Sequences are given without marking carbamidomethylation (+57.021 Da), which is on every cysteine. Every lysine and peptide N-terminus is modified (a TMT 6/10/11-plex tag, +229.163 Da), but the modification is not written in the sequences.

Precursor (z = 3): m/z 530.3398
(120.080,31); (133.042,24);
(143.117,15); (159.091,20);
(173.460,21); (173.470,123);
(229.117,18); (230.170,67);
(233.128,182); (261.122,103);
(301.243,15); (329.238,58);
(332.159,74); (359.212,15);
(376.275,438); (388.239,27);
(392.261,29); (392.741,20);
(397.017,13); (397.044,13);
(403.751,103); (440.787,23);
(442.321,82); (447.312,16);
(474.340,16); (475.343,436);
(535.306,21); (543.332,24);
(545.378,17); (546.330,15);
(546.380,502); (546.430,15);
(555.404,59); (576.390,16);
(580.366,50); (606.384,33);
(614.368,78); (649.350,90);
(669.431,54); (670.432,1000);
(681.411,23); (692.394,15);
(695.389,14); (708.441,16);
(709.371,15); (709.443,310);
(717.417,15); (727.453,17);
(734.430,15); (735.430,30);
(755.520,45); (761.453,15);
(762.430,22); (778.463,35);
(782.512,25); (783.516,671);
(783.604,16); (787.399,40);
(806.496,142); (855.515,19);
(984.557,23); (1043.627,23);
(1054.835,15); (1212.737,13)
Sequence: VLLDLPYAVK (high, 99%)
Elemental formula: C71[13C]8H131N13[15N]2O18; Precursor error: -1.9 ppm; Explained intensity: 78%; Bond coverage: 9 of 9; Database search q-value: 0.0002; Source protein: N(6)-L-threonylcarbamoyladenine synthase (CTHT_0067740, G0SGV8); Protein's organism: Chaetomium thermophilum; Order not shown by the fragments: none
Labelled peaks:
ion	m/z
y1 +K	376.275
y2 +V	475.343
y3 +A	546.380
y4 +Y	709.443
y5 +P	806.496
y5^2	403.751
b1 +V	329.238
b2 +L	442.321
b3 +L	555.404
b4 +D	670.432
b5 +L	783.516
b7 +PY	1043.627
a1	301.243
a5	755.520
internal LD	229.117
internal PY-28	233.128
internal PY	261.122
internal PYA	332.159
tag ion	230.170
Likely co-fragmented peptide: ASFNLVEWCPTGFK, 4+, precursor 529.28. Ions: b2 388.239, b3 535.306, y3 580.366, b4 649.350, y4 681.411, b5 762.430, y5 778.463

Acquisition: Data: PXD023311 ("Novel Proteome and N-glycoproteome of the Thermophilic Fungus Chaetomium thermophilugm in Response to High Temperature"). Taxon: Thermochaetoides thermophila. Recorded for this sample: strain: CGMCC 3.17990; material: mycelium; medium: CCM medium; time: 3 days growth; temperature: 30, 50 and 55 °C mixed in one TMT set; fraction: 3. The digest was prepared with trypsin. These are HCD spectra acquired on Q Exactive Plus.